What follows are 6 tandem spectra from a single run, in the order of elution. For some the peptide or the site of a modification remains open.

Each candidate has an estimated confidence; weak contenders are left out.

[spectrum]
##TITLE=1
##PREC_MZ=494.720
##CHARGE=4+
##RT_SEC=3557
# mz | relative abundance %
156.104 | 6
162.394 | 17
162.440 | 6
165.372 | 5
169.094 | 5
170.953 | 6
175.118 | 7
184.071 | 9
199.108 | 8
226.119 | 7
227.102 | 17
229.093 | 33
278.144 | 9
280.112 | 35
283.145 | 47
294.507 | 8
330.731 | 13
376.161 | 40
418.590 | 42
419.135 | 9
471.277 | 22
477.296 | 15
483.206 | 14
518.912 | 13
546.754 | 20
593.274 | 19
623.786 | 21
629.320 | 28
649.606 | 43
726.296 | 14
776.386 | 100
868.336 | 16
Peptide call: NNFQPEC(cam)FYFGC(cam)HKK
Conf.: 90%
Competing matches: n/a
Marked peaks: 229.093 = b2 | 376.161 = b3 | 629.320 = y5 | 776.386 = y6

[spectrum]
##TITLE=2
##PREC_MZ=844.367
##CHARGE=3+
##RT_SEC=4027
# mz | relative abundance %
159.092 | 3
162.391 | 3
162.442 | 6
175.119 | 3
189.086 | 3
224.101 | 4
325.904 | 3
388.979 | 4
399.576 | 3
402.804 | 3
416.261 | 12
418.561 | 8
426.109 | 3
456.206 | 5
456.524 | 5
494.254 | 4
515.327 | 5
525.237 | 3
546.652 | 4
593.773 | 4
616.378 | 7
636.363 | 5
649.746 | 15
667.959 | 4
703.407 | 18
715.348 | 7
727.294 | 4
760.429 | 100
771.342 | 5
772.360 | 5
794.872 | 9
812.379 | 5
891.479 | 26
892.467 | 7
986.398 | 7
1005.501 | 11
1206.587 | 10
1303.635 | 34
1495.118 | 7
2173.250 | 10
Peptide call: ESKEWSEQGS(ph)PGGSNMGSTVQLR
Conf.: 90%
Competing matches: n/a
Marked peaks: 159.092 = imm W | 175.119 = y1 | 189.086 = a2 | 416.261 = y3 | 456.206 = b4-H2O | 494.254 = y9-H2O++ | 515.327 = y4 | 616.378 = y5 | 703.407 = y6 | 715.348 = y15-H3PO4++ | 760.429 = y7 | 891.479 = y8 | 1005.501 = y9 | 1206.587 = y12 | 1303.635 = y13

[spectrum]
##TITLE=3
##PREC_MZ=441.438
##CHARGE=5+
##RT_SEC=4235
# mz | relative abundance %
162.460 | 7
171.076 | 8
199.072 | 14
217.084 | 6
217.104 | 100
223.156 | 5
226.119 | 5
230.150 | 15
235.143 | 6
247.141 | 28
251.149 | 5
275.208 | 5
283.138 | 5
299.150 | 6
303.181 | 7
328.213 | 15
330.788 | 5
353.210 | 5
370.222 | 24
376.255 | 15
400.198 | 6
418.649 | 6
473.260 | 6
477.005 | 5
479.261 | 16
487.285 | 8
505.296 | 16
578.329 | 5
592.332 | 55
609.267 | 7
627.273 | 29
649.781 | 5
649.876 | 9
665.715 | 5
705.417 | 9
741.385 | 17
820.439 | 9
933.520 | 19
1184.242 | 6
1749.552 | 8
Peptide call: ESGNKEIYVHILDLSETKK
Conf.: 90%
Competing matches: n/a
Marked peaks: 199.072 = b2-H2O | 217.084 = b2 | 275.208 = y2 | 353.210 = y6++ | 376.255 = y3 | 400.198 = int(YVH) | 479.261 = int(HILD) | 487.285 = y4-H2O | 505.296 = y4 | 592.332 = y5 | 627.273 = b6-H2O | 705.417 = y6 | 820.439 = y7 | 933.520 = y8

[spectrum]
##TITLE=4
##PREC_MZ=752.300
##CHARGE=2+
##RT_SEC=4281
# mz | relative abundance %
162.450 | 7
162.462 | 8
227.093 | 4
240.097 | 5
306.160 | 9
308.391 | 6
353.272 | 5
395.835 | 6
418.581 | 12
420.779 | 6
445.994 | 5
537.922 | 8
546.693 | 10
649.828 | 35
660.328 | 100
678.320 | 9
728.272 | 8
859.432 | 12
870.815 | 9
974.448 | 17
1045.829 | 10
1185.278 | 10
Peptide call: S(ph)TSSSDAQPAWMR
Conf.: 20%
Competing matches: STSS(ph)SDAQPAWMR, probability 20%; STS(ph)SSDAQPAWMR, probability 20%; STSSS(ph)DAQPAWMR, probability 15%
The site of the modification is ambiguous.
Marked peaks for the leading candidate: 306.160 = y2 | 660.328 = y5 | 859.432 = y7 | 974.448 = y8

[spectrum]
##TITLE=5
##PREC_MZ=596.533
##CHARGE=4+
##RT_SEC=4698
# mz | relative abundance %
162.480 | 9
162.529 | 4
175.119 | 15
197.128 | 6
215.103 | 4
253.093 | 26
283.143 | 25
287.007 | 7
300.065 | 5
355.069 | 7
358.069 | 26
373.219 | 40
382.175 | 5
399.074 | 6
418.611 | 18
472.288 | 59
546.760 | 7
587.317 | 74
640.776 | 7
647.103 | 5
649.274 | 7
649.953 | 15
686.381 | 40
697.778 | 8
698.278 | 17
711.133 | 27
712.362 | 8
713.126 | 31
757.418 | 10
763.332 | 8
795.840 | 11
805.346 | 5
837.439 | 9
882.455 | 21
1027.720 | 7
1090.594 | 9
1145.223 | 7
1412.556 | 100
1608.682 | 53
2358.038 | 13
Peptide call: DHTNAQFHNMTDLTAVDVPTR
Conf.: 99%
Competing matches: n/a
Marked peaks: 175.119 = y1 | 197.128 = int(VP) | 215.103 = int(VD) | 253.093 = b2 | 373.219 = y3 | 472.288 = y4 | 587.317 = y5 | 649.274 = b11++ | 686.381 = y6 | 697.778 = b12-H2O++ | 698.278 = b12-NH3++ | 757.418 = y7 | 763.332 = b13++ | 805.346 = b14-NH3++ | 1412.556 = b12 | 1608.682 = b14-H2O

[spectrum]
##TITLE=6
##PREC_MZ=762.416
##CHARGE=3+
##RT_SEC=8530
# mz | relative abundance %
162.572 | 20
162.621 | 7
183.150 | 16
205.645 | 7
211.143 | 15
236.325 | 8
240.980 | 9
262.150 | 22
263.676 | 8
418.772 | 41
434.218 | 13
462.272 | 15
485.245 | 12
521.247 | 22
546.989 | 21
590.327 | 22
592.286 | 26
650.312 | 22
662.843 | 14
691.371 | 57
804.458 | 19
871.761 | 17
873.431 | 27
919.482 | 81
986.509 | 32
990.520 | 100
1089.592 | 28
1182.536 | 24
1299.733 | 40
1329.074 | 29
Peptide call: KQGGLGSMNIPLVADLTQSISR
Conf.: 90%
Competing matches: n/a
Marked peaks: 183.150 = int(IP-CO) | 211.143 = int(IP) | 262.150 = y2 | 462.272 = y4 | 485.245 = b10-NH3++ | 590.327 = y5 | 691.371 = y6 | 804.458 = y7 | 873.431 = b9 | 919.482 = y8 | 986.509 = b10 | 990.520 = y9 | 1089.592 = y10 | 1299.733 = y12

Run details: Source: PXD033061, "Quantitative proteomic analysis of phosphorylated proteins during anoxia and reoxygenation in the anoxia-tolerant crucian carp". Sample source (organism): Carassius carassius. Conditions of this sample: material: brain; extract: phosphopeptides (TiO2 enrichment). Protease for the digest: trypsin. MS instrument: Q Exactive.